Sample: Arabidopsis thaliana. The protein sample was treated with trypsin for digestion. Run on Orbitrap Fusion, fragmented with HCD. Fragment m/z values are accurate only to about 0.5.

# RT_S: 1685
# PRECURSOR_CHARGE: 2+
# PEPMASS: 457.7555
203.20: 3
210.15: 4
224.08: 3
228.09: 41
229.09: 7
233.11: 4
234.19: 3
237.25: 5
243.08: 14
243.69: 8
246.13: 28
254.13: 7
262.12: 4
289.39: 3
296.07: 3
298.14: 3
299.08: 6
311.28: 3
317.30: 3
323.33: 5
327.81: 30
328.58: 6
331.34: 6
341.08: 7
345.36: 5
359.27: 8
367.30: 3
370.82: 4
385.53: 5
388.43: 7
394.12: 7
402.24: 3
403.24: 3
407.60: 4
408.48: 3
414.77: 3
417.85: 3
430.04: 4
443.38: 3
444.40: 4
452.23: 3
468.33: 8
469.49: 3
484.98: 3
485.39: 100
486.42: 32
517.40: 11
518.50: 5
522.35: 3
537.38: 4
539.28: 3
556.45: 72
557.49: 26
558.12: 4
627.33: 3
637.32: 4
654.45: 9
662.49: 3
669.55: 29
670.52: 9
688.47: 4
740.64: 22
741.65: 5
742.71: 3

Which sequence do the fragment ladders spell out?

The precursor, m/z 457.7555 with charge state 2+, has neutral mass 913.496 Da.

In the y series, reading runs from the C-terminus and begins at water plus a proton (19.018):
y 388.43: +369.41 = unidentified residues
y 485.39: +96.96 = P
y 556.45: +71.06 = A
y 669.55: +113.10 = L/I
y 740.64: +71.09 = A
Last y -> MH+ (whole peptide): 173.86 = a mass that would fit A + C, or S + S

The b-ion series, read from the N-terminus, with a start of 1.007 (one proton):
b 246.13: +245.12 = a mass that would fit M + N
b 359.27: +113.14 = L/I

These steps get as far as <gap 173.86>ALAP<gap 369.41>, leaving the gaps open. Any L could be I.

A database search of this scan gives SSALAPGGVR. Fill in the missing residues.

173.86 = SS (calculated 174.064)
369.41 = GGVR (calculated 369.212)
Its calculated mass is 913.498 Da, and the precursor gives 913.496.

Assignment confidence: 0.99
Peaks accounted for: 246.13 b3 | 359.27 b4 | 388.43 y4 | 468.33 y5-NH3 | 469.49 y5-NH3 M+1 | 485.39 y5 | 486.42 y5 M+1 | 556.45 y6 | 557.49 y6 M+1 | 669.55 y7 | 670.52 y7 M+1 | 740.64 y8 | 741.65 y8 M+1